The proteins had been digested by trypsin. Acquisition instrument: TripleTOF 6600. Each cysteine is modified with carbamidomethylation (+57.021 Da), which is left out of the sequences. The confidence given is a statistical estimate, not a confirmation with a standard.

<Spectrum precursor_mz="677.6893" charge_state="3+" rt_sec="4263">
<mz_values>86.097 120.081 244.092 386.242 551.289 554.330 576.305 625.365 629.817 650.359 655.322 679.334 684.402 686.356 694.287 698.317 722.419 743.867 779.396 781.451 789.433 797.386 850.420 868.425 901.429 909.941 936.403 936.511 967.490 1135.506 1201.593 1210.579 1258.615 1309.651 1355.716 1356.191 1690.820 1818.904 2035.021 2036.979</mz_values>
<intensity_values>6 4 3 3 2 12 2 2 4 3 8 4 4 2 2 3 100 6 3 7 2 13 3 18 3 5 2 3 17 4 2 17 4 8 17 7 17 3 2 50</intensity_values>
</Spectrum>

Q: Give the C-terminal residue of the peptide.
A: Lysine [K].

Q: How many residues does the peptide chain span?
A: It contains 21 residues.

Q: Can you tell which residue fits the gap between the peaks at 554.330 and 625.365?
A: Difference 71.035, in line with alanine (A) (residue mass 71.037).

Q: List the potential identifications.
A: TPPAAEMVAVQDVPAPAPAAK - 99%

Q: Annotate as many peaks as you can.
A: 244.09 -> int QD; 386.24 -> y4; 554.33 -> y6; 625.37 -> y7; 698.32 -> b7; 722.42 -> y8; 797.39 -> b8; 850.42 -> b9-H2O; 868.43 -> b9; 936.51 -> y10; 967.49 -> b10; 1210.58 -> b12; 1309.65 -> b13

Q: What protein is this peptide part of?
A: OmpA family protein (U0037_06630, A0ACD4XWJ8), residues 315 to 335.

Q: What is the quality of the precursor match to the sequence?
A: A theoretical m/z of 677.6908 puts the error at -2.3 ppm.

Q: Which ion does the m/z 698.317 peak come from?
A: m/z 698.317 is labelled b7, which refers to the first 7 residues (TPPAAEM), charge 1+.